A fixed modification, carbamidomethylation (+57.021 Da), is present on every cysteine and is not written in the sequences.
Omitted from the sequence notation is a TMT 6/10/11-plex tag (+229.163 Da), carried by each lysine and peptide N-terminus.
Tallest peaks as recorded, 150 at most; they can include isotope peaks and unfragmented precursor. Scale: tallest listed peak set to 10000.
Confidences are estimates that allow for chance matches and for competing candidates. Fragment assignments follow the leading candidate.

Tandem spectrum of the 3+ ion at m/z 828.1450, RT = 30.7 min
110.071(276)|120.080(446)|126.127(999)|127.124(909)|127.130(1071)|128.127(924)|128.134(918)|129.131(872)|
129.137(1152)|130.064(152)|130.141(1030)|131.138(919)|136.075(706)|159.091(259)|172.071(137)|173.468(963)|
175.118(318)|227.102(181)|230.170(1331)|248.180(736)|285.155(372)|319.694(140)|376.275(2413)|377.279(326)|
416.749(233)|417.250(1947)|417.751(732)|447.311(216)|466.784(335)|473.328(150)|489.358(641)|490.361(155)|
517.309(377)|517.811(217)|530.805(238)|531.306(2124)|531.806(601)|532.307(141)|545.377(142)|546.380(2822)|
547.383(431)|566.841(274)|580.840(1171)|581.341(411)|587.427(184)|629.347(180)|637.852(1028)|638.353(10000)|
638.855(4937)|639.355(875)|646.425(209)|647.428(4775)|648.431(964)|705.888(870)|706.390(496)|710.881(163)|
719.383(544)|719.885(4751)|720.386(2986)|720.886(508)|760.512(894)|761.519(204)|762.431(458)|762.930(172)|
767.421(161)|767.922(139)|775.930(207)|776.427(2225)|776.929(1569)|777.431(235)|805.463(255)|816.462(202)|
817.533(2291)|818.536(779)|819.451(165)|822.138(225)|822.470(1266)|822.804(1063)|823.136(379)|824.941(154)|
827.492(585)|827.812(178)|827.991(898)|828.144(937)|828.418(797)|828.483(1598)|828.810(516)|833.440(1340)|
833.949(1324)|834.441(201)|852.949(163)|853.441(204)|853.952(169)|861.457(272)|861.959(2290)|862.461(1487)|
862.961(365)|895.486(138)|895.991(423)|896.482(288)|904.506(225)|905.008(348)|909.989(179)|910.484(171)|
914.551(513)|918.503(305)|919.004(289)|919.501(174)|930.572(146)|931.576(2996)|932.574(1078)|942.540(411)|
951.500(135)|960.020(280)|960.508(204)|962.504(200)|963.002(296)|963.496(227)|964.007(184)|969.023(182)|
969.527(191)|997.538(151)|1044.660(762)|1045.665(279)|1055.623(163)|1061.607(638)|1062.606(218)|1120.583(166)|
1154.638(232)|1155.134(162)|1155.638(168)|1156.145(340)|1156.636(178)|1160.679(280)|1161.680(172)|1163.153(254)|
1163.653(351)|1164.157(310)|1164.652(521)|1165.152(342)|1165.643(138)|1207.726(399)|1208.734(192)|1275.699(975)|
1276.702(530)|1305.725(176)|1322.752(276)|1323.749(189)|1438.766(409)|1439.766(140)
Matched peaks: 126.13 -> reporter ion | 127.12 -> reporter ion | 127.13 -> reporter ion | 128.13 -> reporter ion | 128.13 -> reporter ion | 129.13 -> reporter ion | 129.14 -> reporter ion | 130.14 -> reporter ion | 131.14 -> reporter ion | 136.08 -> Imm-Y | 172.07 -> internal NG | 230.17 -> intact tag | 285.16 -> internal LNG | 376.28 -> y(1) | 377.28 -> y(1) M+1 | 417.25 -> b(3)++ | 417.75 -> b(3)++ M+1 | 466.78 -> b(4)++ | 489.36 -> y(2) | 490.36 -> y(2) M+1 | 531.31 -> b(5)++ | 531.81 -> b(5)++ M+1 | 532.31 -> b(5)++ M+2 | 546.38 -> y(3) | 547.38 -> y(3) M+1 | 580.84 -> b(6)++ | 581.34 -> b(6)++ M+1 | 587.43 -> b(1) | 629.35 -> b(7)-H2O++ | 638.35 -> b(7)++ | 638.86 -> b(7)++ M+1 | 639.36 -> b(7)++ M+2 | 647.43 -> y(4) | 648.43 -> y(4) M+1 | 710.88 -> b(8)-H2O++ | 719.89 -> b(8)++ | 720.39 -> b(8)++ M+1 | 720.89 -> b(8)++ M+2 | 760.51 -> y(5) | 761.52 -> y(5) M+1 | 767.42 -> b(9)-H2O++ | 767.92 -> b(9)-H2O++ M+1 | 775.93 -> y(12)++ | 776.43 -> b(9)++ | 776.93 -> b(9)++ M+1 | 777.43 -> b(9)++ M+2 | 816.46 -> b(3)-NH3 | 817.53 -> y(6) | 818.54 -> y(6) M+1 | 822.14 -> p-H2O+++ | 822.47 -> p-NH3+++ | 822.80 -> p-NH3+++ M+1 | 823.14 -> p-NH3+++ M+2 | 824.94 -> b(10)-NH3++ | 828.14 -> p+++ | 828.48 -> p+++ M+1 | 828.81 -> p+++ M+2 | 833.44 -> b(10)++ | 833.95 -> b(10)++ M+1 | 852.95 -> b(11)-H2O++ | 853.44 -> b(11)-NH3++ | 861.96 -> b(11)++ | 862.46 -> b(11)++ M+1 | 862.96 -> b(11)++ M+2 | 909.99 -> b(12)-NH3++ | 910.48 -> b(12)-NH3++ M+1 | 914.55 -> b(4)-H2O | 918.50 -> b(12)++ | 919.00 -> b(12)++ M+1 | 919.50 -> b(12)++ M+2 | 931.58 -> y(7) | 932.57 -> y(7) M+1 | 960.02 -> b(13)-H2O++ | 960.51 -> b(13)-NH3++ | 969.02 -> b(13)++ | 969.53 -> b(13)++ M+1 | 997.54 -> b(14)++ | 1044.66 -> y(8) | 1045.67 -> y(8) M+1 | 1061.61 -> b(5) | 1062.61 -> b(5) M+1 | 1160.68 -> b(6) | 1161.68 -> b(6) M+1 | 1207.73 -> y(9) | 1208.73 -> y(9) M+1 | 1275.70 -> b(7) | 1276.70 -> b(7) M+1 | 1305.73 -> y(10)-NH3 | 1322.75 -> y(10) | 1323.75 -> y(10) M+1 | 1438.77 -> b(8) | 1439.77 -> b(8) M+1
Ranking:
* KMDVEVDYLNGLTGLK, 99%
Mods: only the fixed ones | Elemental formula: C103[13C]12H191N22[15N]3O32S | Calculated mass: 2481.4121 Da | Protein match: phenylalanine--tRNA ligase (CTHT_0024970, G0S5P2) | Residues: 298-313 | Neutral mass: 2481.413 Da

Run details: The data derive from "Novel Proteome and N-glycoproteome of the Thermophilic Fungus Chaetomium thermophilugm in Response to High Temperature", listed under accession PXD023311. Origin (species): Thermochaetoides thermophila. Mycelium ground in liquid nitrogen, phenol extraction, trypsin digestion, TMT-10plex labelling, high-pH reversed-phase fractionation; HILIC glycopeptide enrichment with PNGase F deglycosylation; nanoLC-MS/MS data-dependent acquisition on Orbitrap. Sample details: strain: CGMCC 3.17990; material: mycelium; medium: CCM medium; time: 3 days growth; temperature: 30, 50 and 55 °C mixed in one TMT set; fraction: 11. Digestion: trypsin. Setup: Q Exactive Plus, HCD.